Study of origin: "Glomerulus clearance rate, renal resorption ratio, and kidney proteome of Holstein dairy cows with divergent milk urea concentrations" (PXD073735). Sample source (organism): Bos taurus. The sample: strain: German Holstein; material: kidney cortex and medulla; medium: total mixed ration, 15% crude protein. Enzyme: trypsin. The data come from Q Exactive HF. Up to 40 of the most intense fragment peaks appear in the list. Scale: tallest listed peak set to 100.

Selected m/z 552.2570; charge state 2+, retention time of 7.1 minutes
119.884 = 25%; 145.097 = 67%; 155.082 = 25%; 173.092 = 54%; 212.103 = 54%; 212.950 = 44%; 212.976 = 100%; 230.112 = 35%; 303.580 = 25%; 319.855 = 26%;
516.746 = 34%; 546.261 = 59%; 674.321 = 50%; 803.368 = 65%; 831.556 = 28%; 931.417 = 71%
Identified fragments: y8 (931.417); a2 (145.097); y6 (803.368); y4 (546.261); b3-H2O (212.103); b2 (173.092); y5 (674.321); b3 (230.112); y9^2 (516.746); b2-H2O (155.082)
Possible sequences:
#1 ATGAEQENQR - 99%
Formula: C42H70N16O19 | Monoisotopic mass: 1102.5003 Da | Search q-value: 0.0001 | Observed mass: 1102.499 Da | Residues whose order the peaks leave open: E7-R10